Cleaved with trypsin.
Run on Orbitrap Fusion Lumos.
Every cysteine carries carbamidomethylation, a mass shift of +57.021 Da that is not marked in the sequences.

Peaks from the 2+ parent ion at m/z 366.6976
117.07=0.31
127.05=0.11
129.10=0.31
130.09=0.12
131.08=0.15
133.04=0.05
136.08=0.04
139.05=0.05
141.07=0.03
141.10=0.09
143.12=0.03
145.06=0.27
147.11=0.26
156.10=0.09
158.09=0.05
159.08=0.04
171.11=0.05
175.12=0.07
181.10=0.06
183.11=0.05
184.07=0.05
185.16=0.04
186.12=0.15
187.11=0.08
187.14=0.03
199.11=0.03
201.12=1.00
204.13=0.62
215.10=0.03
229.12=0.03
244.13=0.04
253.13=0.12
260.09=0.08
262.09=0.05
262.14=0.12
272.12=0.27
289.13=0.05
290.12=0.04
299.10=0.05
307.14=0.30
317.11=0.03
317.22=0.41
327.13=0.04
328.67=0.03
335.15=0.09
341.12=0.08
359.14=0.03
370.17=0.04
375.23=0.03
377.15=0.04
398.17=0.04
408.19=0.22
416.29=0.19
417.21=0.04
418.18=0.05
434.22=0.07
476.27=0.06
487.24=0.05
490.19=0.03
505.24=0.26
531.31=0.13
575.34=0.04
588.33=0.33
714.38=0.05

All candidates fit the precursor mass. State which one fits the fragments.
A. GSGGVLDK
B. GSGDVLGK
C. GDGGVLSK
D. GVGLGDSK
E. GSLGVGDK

GSGDVLGK, option B. Totals of matched b and y ions: 6 for A, 8 for B, 1 for C, 1 for D and 4 for E.

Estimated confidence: very strong
Identified fragments: 147.11 = y1+, 204.13 = y2+, 317.22 = y3+, 416.29 = y4+, 531.31 = y5+, 588.33 = y6+, 145.06 = b2+, 317.11 = b4+, 129.10 = y1-H2O+, 130.09 = y1-NH3+, 186.12 = y2-H2O+, 187.11 = y2-NH3+, 127.05 = b2-H2O+, 184.07 = b3-H2O+, 299.10 = b4-H2O+, 398.17 = b5-H2O+, 117.07 = a2+, 260.09 = int(SGD), 272.12 = int(GDV)